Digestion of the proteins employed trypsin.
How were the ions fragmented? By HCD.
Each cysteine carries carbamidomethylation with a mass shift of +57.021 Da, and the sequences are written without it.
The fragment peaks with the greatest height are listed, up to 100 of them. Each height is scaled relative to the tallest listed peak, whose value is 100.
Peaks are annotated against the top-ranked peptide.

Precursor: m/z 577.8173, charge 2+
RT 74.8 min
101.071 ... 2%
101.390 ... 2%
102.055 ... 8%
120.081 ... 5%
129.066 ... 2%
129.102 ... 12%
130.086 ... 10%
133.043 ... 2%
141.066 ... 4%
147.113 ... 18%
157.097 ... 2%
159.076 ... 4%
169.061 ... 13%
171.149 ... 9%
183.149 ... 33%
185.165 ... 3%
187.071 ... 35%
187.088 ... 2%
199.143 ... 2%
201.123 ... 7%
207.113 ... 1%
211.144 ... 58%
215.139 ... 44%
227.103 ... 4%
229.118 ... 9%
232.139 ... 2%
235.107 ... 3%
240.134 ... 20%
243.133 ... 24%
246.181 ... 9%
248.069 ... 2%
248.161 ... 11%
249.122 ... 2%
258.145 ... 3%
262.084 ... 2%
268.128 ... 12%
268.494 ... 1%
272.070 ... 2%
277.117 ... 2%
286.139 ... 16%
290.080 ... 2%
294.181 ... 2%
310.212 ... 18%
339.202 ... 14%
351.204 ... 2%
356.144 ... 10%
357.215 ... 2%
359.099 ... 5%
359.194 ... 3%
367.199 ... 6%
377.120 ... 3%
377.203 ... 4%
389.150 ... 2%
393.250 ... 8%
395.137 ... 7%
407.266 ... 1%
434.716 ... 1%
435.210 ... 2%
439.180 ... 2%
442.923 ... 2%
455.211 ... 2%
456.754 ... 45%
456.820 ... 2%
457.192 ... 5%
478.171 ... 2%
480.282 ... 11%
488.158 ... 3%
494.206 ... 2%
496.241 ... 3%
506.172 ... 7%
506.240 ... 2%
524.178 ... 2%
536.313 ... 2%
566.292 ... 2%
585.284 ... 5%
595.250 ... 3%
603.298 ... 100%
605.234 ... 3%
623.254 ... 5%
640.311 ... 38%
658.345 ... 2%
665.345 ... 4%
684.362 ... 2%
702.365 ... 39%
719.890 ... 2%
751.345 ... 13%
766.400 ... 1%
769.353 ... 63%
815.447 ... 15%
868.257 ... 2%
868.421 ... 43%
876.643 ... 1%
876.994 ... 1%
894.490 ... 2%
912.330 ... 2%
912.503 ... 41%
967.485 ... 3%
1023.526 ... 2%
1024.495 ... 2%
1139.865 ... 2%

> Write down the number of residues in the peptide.
The peptide has 10 residues.

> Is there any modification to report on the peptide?
Negative.

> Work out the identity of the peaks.
y1	147.113
y2	248.161
y3	377.203
y4	506.240
y5	603.298
y6	702.365
y7	815.447
y8	912.503
y8++	456.754
b2	243.133
y1-H2O	129.102
y1-NH3	130.086
y3-H2O	359.194
y5-H2O	585.284
y6-H2O	684.362
y8-H2O	894.490
y9-H2O	1023.526
a2	215.139
internal PLV	310.212
internal PEE	356.144
internal PLVP	407.266
internal VPEE	455.211
internal PEET	457.192
internal PLVPEE	665.345
Imm-E	102.055

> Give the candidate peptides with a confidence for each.
IEPLVPEETK (very high)

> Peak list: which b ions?
b2.

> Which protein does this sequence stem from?
Band 4.1-like protein 3 (EPB41L3, Q9Y2J2), residues 776 to 785.